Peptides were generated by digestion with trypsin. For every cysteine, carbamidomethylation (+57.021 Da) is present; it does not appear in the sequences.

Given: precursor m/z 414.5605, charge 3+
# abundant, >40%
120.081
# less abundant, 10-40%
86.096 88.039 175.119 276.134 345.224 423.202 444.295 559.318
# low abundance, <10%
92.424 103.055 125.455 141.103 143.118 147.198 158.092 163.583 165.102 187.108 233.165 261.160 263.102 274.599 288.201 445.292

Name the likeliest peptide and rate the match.
FQFLFDVGLR
Match probability: 99%

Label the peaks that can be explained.
ion	m/z
imm. L/I	86.10
imm. D	88.04
imm. F	120.08
y1-NH3	158.09
y1	175.12
internal FL-CO	233.17
internal FL	261.16
internal FD	263.10
b2	276.13
y2	288.20
y3	345.22
b3	423.20
y4	444.30
y5	559.32

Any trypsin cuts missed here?
Zero.

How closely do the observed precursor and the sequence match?
The error is -0.6 ppm relative to the theoretical m/z of 414.5608.

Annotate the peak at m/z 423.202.
m/z 423.202 is b3: the first 3 residues (FQF), charge 1+.